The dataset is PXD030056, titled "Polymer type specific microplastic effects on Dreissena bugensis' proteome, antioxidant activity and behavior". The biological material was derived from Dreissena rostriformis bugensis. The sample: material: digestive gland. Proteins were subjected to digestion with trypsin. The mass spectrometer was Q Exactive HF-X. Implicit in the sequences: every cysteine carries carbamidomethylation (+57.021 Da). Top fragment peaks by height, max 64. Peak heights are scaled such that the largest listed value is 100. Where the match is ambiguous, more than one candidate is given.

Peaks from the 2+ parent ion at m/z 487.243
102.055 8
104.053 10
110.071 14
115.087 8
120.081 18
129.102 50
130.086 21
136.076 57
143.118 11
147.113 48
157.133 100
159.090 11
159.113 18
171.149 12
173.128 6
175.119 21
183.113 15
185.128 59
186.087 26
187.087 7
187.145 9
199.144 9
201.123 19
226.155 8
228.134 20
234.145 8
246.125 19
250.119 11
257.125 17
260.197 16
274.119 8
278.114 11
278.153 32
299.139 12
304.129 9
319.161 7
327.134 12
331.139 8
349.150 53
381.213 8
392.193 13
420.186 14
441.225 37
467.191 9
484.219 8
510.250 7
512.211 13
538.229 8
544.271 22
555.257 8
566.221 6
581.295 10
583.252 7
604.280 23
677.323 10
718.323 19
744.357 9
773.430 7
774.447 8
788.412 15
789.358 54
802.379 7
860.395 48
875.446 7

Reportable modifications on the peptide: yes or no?
Nope.

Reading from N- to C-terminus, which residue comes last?
The residue is lysine (K).

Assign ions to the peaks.
y1 +K 147.11 | y2 +M 278.15 | y4 +YY 604.28 | y5 +N 718.32 | y6 +A 789.36 | y7 +A 860.40 | b2 +LA 185.13 | y1-H2O 129.10 | y1-NH3 130.09 | a2 157.13 | int AN 186.09 | int NY-CO 250.12 | int AAN 257.13 | int NY 278.11 | int YY-CO 299.14 | int YY 327.13 | int ANY 349.15 | int AANY 420.19 | int ANYY 512.21 | imm. M 104.05 | imm. Y 136.08

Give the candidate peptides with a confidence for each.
{"LAANYYMK": 0.99}

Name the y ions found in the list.
y1, y2, y4, y5, y6 and y7.

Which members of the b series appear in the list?
b2.